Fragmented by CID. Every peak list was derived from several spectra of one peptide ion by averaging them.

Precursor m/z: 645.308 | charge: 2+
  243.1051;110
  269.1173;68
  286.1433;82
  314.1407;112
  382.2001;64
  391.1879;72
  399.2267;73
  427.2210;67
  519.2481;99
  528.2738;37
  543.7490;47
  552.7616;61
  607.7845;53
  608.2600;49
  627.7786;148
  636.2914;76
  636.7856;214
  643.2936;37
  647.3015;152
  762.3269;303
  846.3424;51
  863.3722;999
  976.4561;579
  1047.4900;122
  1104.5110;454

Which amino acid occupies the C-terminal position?
Arginine, symbol R.

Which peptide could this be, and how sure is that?
GQGAITDQQTDR
Estimated confidence: high, 99%

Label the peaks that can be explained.
243.1051: b3
286.1433: a4
314.1407: b4
391.1879: y3
399.2267: a5
427.2210: b5
519.2481: y4
528.2738: b6
543.7490: y10-H2O++
552.7616: y10++
607.7845: y11-H2O++
636.2914: parent-H2O++
636.7856: parent-NH3++
643.2936: b7
647.3015: y5
762.3269: y6
846.3424: y7-NH3
863.3722: y7
976.4561: y8
1047.4900: y9
1104.5110: y10

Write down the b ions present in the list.
b3, b4, b5, b6 and b7.

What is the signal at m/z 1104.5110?
What appears at m/z 1104.5110 is y10, namely the last 10 residues (GAITDQQTDR), charge 1+.

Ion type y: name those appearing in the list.
y3, y4, y5, y6, y7, y8, y9 and y10.

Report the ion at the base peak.
The signal at m/z 863.3722 is annotated y7: the last 7 residues (TDQQTDR), charge 1+.